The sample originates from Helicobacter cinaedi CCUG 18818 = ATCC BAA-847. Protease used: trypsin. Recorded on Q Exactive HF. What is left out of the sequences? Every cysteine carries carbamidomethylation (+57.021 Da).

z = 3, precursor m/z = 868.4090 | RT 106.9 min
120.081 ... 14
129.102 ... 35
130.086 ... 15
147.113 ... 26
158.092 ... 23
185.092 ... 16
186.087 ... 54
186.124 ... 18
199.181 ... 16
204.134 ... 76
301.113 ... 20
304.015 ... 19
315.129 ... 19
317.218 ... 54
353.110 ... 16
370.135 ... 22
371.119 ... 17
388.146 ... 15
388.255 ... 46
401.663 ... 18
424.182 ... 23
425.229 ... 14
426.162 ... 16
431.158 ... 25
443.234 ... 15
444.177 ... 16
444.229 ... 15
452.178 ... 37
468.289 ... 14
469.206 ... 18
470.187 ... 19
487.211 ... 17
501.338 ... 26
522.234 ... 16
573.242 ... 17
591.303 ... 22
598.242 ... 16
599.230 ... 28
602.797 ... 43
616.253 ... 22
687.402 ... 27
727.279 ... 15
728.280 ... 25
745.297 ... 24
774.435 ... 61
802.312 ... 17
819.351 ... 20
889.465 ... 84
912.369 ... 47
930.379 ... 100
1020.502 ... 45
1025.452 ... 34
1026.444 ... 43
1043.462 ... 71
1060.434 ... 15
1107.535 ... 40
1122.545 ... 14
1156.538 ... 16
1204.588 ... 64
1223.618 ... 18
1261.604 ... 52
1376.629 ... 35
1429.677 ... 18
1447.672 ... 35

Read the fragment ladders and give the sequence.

The precursor sits at m/z 868.4090 with charge 3+, so the neutral mass is 2602.205 Da.

y series, C-terminal end first, starting from the mass of water plus a proton (19.018):
y1 147.113: +128.095 = K
y2 204.134: +57.021 = G
y3 317.218: +113.084 = L/I
y4 388.255: +71.037 = A
y5 501.338: +113.083 = L/I
y? 687.402: +186.064 = a gap, perhaps W, or A + D, or E + G
y? 774.435: +87.033 = S
y? 889.465: +115.030 = D
y? 1020.502: +131.037 = M
y? 1107.535: +87.033 = S
y? 1204.588: +97.053 = P
y? 1261.604: +57.016 = G
y? 1376.629: +115.025 = D
y? 1447.672: +71.043 = A
Subtracting the last y ion from MH+: 1155.54 = an unassigned stretch

We read the b series from the N-terminus, starting from a proton (1.007):
b2 186.087: +185.080 = a gap, perhaps A + N, or G + Q
b3 301.113: +115.026 = D
b4 388.146: +87.033 = S
b5 487.211: +99.065 = V
b6 616.253: +129.042 = E
b7 745.297: +129.044 = E
b9 930.379: +185.082 = a gap, perhaps A + N, or G + Q
b10 1043.462: +113.083 = L/I
b11 1156.538: +113.076 = L/I

So far the sequence reads [gap 185.080]DSVEE[gap 185.082]LLADGPSMDS[gap 186.064]LALGK, with masses in place of the unread parts. Mass does not tell L from I, so L stands for either.

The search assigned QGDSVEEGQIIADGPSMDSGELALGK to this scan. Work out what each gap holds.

QG accounts for the 185.080 gap (calc. 185.080).
GQ accounts for the 185.082 gap (calc. 185.080).
GE accounts for the 186.064 gap (calc. 186.064).
Calculated mass 2602.207 Da; observed 2602.205 Da.

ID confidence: confident, 99%
Annotation:
930.379  b9
889.465  y9
204.134  y2
1043.462  b10
1204.588  y12
774.435  y8
186.087  b2
317.218  y3
1261.604  y13
912.369  b9-18
388.255  y4
1020.502  y10
1026.444  b10-17
602.797  y12^2
1107.535  y11
129.102  y1-18
1447.672  y15
1376.629  y14
1025.452  b10-18
599.230  b6-17
687.402  y7
501.338  y5
147.113  y1
431.158  int(PSMD)
745.297  b7
158.092  a2
370.135  b4-18
616.253  b6
301.113  b3
470.187  b5-17
315.129  int(EGQ)
186.124  y2-18
469.206  b5-18
371.119  b4-17
487.211  b5
185.092  int(PS)
1156.538  b11
598.242  b6-18
130.086  y1-17
388.146  b4